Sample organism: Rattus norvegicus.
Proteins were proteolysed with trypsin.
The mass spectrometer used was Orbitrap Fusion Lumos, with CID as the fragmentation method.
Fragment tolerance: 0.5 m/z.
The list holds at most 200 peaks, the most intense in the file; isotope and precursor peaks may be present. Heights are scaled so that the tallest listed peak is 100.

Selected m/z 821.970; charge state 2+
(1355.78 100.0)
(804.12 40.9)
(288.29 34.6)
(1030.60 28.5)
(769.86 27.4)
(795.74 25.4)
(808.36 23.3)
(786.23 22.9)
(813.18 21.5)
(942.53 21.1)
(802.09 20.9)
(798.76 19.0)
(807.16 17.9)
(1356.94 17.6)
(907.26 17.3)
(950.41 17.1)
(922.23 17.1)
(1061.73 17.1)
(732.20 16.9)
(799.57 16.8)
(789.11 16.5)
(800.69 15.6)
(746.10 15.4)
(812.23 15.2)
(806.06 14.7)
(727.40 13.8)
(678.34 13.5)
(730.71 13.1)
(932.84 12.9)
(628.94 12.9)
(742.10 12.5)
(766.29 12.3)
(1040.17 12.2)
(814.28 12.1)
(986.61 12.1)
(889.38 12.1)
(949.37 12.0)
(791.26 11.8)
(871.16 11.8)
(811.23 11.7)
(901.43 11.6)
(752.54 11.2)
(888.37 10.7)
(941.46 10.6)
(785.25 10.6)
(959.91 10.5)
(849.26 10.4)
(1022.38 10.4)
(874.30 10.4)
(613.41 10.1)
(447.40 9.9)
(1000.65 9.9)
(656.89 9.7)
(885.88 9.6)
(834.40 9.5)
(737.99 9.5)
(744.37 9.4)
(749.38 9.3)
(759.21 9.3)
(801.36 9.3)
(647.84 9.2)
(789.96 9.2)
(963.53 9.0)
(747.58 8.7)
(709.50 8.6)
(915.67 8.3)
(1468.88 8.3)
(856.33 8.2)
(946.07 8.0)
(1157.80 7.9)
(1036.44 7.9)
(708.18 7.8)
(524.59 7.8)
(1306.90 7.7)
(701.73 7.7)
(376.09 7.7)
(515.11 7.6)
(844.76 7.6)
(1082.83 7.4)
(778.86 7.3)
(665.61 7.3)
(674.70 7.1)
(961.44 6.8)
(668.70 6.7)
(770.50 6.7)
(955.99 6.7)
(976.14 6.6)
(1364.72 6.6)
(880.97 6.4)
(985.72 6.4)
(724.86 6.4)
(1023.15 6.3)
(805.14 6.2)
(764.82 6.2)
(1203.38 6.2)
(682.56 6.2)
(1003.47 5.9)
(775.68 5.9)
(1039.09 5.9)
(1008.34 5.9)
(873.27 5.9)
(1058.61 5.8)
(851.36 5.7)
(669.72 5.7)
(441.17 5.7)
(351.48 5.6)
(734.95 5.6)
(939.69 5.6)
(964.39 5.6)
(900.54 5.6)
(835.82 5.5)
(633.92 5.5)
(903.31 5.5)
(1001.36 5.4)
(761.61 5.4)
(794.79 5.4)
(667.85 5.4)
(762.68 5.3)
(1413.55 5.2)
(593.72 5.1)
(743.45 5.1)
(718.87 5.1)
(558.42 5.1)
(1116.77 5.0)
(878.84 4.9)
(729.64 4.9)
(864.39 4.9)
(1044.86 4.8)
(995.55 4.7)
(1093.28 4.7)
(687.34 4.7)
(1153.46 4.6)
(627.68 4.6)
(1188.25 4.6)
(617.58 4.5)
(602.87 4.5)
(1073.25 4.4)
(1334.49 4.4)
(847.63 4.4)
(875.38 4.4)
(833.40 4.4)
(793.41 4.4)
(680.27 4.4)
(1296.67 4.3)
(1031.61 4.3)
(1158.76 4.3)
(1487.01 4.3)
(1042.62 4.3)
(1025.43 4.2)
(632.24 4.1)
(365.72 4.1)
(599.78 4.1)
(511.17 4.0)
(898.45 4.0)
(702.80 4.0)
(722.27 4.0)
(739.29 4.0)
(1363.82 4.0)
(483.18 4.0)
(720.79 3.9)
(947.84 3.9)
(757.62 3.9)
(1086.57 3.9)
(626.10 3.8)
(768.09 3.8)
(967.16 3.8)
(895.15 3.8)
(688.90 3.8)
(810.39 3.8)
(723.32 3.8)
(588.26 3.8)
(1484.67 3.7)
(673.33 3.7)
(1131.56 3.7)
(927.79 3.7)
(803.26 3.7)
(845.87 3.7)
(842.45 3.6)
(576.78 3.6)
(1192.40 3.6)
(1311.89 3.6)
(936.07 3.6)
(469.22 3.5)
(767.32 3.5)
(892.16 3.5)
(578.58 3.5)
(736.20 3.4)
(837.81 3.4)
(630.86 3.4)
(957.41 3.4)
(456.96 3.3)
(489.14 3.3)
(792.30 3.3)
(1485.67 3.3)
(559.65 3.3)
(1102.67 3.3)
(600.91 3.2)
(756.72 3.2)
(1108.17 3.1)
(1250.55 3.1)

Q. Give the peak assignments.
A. 1355.78 (b11), 288.29 (y2), 1030.60 (b8), 813.18 (prec-H2O++), 942.53 (y8), 1356.94 (b11 isotope), 901.43 (b7), 613.41 (y5), 1468.88 (b12), 770.50 (b6-H2O), 1031.61 (b8 isotope)

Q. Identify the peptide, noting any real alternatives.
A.
* [TMT6plex]-GPGFLSIEPLDLR 0.98

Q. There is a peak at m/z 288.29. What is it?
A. m/z 288.29 = y2; the last 2 residues (LR), charge 1+.

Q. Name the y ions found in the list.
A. y2, y5 and y8.

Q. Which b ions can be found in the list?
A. b7, b8, b11 and b12.